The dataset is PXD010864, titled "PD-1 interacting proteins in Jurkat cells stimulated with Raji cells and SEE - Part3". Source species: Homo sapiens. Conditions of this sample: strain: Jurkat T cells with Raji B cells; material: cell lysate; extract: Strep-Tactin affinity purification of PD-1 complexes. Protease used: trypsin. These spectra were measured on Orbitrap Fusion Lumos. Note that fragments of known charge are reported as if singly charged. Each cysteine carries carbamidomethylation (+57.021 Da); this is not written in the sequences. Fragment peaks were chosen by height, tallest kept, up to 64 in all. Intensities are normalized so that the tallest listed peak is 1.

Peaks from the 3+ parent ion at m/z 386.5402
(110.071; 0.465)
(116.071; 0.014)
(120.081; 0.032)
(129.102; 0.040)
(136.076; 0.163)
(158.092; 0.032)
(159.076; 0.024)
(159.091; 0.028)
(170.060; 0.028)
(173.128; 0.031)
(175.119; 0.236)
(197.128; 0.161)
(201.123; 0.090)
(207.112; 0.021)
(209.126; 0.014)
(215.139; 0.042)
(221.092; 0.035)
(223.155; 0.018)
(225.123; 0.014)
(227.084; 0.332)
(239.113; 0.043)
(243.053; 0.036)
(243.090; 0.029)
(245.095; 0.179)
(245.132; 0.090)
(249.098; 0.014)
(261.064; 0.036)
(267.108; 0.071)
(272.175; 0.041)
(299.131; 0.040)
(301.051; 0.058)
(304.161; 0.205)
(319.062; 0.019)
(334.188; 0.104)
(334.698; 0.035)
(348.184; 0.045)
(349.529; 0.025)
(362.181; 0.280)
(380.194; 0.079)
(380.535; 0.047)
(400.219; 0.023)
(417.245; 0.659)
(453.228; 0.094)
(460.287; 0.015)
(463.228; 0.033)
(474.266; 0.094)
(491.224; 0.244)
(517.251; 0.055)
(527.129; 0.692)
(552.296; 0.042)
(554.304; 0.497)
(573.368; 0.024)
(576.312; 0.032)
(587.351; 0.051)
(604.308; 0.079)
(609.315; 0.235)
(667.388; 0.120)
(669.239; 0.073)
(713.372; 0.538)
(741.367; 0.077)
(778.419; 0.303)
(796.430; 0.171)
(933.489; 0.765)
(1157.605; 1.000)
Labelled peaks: [(175.119, "y1"), (304.161, "y2"), (417.245, "y3"), (209.126, "y3^2+"), (554.304, "y4"), (667.388, "y5"), (796.430, "y6"), (933.489, "y7"), (349.529, "y8^3+"), (225.123, "b2"), (362.181, "b3"), (491.224, "b4"), (604.308, "b5"), (741.367, "b6"), (158.092, "y1-NH3"), (400.219, "y3-NH3"), (778.419, "y6-H2O"), (207.112, "b2-H2O"), (197.128, "a2"), (334.188, "a3"), (463.228, "a4"), (576.312, "a5"), (713.372, "a6"), (380.535, "prec-H2O^3+"), (1157.605, "prec"), (239.113, "int. HE-CO"), (249.098, "int. HE-H2O"), (267.108, "int. HE"), (380.194, "int. LHE"), (517.251, "int. HELH"), (110.071, "immonium H")]
Leading candidate: [Gln->pyro-Glu]-QLHELHLER [high]
Mods: cyclisation to pyroglutamate on the N-terminus | Monoisotopic mass: 1156.5989 Da | Share of listed intensity explained: 70% | Cleavages seen: 8 of 8 | From protein: Unconventional myosin-Ig (MYO1G, B0I1T2) | Organism: Homo sapiens | Observed mass: 1156.599 Da | Order taken from the database: none